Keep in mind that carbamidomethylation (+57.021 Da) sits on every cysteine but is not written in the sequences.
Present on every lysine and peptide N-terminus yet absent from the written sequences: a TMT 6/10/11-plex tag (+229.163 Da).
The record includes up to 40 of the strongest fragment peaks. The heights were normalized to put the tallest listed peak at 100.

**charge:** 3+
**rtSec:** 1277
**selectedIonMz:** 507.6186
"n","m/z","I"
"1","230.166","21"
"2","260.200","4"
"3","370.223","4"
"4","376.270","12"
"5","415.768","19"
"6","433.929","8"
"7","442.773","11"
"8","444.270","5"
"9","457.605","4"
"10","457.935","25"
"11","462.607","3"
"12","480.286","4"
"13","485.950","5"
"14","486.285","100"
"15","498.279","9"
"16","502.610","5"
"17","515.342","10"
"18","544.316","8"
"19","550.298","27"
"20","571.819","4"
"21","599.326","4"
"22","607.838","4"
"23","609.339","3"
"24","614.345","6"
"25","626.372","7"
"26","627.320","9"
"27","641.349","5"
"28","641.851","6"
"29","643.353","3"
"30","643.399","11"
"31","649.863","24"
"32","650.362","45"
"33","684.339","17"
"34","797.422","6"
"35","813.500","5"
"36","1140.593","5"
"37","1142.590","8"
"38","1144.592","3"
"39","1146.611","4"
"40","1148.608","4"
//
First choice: GM(+15.99)QEGLQRK (99%)
Elemental formula: C58[13C]8H115N17[15N]2O19S; Theoretical neutral mass: 1519.8546 Da; Mass error: -13.6 ppm; Matched intensity: 15%; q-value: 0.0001; From protein: Tetratricopeptide repeat protein 7B (Ttc7b, E9Q6P5); Position in protein: 491-499; Measured neutral mass: 1519.834 Da
Fragment matches: 376.270 [y1], 415.768 [y5++], 480.286 [y6++], 515.342 [y2-NH3], 544.316 [y7++], 609.339 [y8-NH3++], 643.399 [y3-NH3], 813.500 [y5-NH3]

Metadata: The biological material was derived from Mus musculus. Conditions of this sample: run type: fraction series; material: striatum; mixed conditions: vehicle + L-dopa and sitagliptin + L-dopa; fraction: fraction 01. The protease here was trypsin. How were the spectra acquired? On Orbitrap Exploris 240, using HCD.